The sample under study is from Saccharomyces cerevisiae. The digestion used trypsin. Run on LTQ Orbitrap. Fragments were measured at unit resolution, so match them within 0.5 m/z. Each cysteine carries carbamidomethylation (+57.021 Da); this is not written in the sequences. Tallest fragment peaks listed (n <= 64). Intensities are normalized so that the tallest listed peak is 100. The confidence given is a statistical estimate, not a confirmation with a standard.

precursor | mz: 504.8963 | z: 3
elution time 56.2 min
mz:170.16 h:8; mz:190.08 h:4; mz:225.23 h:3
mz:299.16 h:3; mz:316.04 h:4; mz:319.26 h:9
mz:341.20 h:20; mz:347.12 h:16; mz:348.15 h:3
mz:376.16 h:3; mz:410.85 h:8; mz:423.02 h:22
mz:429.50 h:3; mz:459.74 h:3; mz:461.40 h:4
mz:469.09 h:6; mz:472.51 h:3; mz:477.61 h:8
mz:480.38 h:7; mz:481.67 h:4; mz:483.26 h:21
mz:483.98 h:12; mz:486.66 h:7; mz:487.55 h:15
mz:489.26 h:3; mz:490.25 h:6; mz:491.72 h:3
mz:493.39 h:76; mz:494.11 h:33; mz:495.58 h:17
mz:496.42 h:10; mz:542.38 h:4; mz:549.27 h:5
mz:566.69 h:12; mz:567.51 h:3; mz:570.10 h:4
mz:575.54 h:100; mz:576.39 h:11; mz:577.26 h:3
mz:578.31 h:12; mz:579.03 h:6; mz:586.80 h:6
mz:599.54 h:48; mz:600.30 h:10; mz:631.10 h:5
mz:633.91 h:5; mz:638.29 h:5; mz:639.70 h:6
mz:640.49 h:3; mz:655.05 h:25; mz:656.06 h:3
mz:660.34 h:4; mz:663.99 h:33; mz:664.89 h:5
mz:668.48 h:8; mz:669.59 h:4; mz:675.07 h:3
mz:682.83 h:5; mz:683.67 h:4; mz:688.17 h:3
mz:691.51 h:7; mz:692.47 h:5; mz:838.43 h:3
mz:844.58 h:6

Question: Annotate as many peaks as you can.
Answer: 341.20 = y3 | 638.29 = y5 | 376.16 = y6^2+ | 838.43 = y7 | 542.38 = y9^2+ | 599.54 = y10^2+ | 663.99 = y11^2+ | 316.04 = b2 | 586.80 = b9^2+ | 655.05 = y11-H2O^2+

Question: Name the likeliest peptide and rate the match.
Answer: WENNMSICHPPK
How sure: 0.99
Lower-ranked matches: -

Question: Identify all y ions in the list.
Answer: y3, y5, y6, y7, y9, y10 and y11.

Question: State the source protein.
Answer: DNA topoisomerase 2 (TOP2, P06786), residues 173 to 184.

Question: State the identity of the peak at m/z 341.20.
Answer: At m/z 341.20: y3, corresponding to the last 3 residues (PPK), charge 1+.